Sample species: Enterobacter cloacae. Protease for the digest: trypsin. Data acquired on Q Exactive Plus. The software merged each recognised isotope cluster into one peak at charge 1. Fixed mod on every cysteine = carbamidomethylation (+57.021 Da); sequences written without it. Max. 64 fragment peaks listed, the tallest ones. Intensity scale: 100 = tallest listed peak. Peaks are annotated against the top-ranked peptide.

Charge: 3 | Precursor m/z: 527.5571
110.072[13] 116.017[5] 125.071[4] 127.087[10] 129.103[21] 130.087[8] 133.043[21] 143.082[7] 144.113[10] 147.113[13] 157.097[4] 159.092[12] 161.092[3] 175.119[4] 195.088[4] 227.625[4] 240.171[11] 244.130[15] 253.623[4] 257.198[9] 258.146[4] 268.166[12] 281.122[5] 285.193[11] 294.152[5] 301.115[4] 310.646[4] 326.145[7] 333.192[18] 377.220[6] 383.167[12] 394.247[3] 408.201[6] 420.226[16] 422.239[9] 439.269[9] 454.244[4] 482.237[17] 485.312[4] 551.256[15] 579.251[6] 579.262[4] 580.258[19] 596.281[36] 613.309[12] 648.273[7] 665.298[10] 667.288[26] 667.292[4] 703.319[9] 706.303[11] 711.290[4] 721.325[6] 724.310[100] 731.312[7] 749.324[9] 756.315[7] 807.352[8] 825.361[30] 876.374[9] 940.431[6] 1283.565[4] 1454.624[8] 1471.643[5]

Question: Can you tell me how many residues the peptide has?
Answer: Its length is 14 residues.

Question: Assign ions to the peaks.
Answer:
  147.113 y1 +K
  333.192 y2 +W
  420.226 y3 +S
  580.258 y4 +C
  667.288 y5 +S
  724.310 y6 +G
  825.361 y7 +T
  326.145 b3 +STH
  383.167 b4 +G
  482.237 b5 +V
  596.281 b6 +N
  756.315 b7 +C
  129.103 y1-H2O
  130.087 y1-NH3
  706.303 y6-H2O
  807.352 y7-H2O
  579.251 b6-NH3
  161.092 a2
  454.244 a5
  157.097 int(GV)
  195.088 int(HG)
  408.201 int(HGVN)
  110.072 imm. H
  133.043 imm. C(cam)
  159.092 imm. W

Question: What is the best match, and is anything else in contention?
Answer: STHGVNCTGSCSWK (0.99)

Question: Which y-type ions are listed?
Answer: y1, y2, y3, y4, y5, y6 and y7.

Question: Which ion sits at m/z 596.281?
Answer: The m/z 596.281 peak is b6, meaning the first 6 residues (STHGVN), charge 1+.

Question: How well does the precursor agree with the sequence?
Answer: Error -0.8 ppm vs. calculated m/z 527.5575.

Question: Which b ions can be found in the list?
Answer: b3, b4, b5, b6 and b7.